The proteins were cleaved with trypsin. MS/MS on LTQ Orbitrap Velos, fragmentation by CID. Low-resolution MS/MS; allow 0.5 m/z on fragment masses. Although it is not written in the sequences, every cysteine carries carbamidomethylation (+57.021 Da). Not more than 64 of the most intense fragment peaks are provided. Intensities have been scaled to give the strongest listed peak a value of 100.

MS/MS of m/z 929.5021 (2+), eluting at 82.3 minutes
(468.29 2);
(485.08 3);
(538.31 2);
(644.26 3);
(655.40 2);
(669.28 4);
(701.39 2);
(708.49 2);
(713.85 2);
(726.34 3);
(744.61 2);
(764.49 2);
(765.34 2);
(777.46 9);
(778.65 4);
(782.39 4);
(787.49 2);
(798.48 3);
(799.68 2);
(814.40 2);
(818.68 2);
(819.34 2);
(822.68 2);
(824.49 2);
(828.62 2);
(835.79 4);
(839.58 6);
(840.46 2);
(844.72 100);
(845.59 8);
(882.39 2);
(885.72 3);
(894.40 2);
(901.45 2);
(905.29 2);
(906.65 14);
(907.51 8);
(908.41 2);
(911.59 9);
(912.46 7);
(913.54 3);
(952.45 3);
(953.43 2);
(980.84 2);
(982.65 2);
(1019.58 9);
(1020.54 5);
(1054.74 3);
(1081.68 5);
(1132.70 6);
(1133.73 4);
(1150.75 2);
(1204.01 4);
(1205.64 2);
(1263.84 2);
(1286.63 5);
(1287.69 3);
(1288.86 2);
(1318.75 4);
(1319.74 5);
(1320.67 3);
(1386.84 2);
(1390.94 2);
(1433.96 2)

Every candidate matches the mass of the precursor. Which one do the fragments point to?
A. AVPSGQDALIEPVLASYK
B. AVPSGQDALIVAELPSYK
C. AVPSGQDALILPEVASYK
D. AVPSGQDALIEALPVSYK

Candidate A: AVPSGQDALIEPVLASYK. Count of matched b and y ions: 15 for A, 11 for B, 13 for C and 13 for D.

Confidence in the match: 99%
Ion assignments:
m/z 468.29: y4
m/z 726.34: b8
m/z 777.46: y7
m/z 778.65: y7 iso1
m/z 839.58: b9
m/z 840.46: b9 iso1
m/z 844.72: y16^2+
m/z 906.65: y8
m/z 907.51: y8 iso1
m/z 952.45: b10
m/z 953.43: b10 iso1
m/z 1019.58: y9
m/z 1020.54: y9 iso1
m/z 1081.68: b11
m/z 1132.70: y10
m/z 1133.73: y10 iso1
m/z 1318.75: y12
m/z 1390.94: b14